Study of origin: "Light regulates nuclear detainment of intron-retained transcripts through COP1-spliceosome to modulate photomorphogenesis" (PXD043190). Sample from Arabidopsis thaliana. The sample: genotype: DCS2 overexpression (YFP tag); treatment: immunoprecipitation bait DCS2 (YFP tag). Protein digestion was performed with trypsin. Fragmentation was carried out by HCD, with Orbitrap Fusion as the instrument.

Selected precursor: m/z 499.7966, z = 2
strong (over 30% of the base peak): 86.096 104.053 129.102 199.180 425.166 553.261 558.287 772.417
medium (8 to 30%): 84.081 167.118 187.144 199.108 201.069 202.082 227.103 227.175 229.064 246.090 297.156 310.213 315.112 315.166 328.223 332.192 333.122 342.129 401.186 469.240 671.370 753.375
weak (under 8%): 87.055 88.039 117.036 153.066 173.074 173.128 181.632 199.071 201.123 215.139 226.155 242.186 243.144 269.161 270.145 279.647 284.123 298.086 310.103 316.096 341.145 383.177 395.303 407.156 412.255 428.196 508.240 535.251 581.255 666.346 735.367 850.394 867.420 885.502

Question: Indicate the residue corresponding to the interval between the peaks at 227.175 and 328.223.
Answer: A gap of 101.048 fits threonine (T), residue mass 101.048.

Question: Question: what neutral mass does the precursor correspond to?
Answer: Taking the proton mass 1.00728 off the m/z and then multiplying by 2 gives 997.579 Da.

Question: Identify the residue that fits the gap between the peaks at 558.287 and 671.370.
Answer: Gap: 113.083 | Match: leucine or isoleucine (L/I) | Residue mass: 113.084

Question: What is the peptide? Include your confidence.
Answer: LITLPEGGKA [confident]

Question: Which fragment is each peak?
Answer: 84.081 -> immonium K-NH3, 86.096 -> immonium L/I, 199.180 -> a2, 201.123 -> y2-NH3, 227.175 -> b2, 243.144 -> internal GGK, 279.647 -> y6²⁺, 284.123 -> internal PEG, 310.213 -> b3-H2O, 315.166 -> y4-NH3, 328.223 -> b3, 332.192 -> y4, 341.145 -> internal PEGG, 469.240 -> internal PEGGK, 558.287 -> y6, 671.370 -> y7, 772.417 -> y8, 885.502 -> y9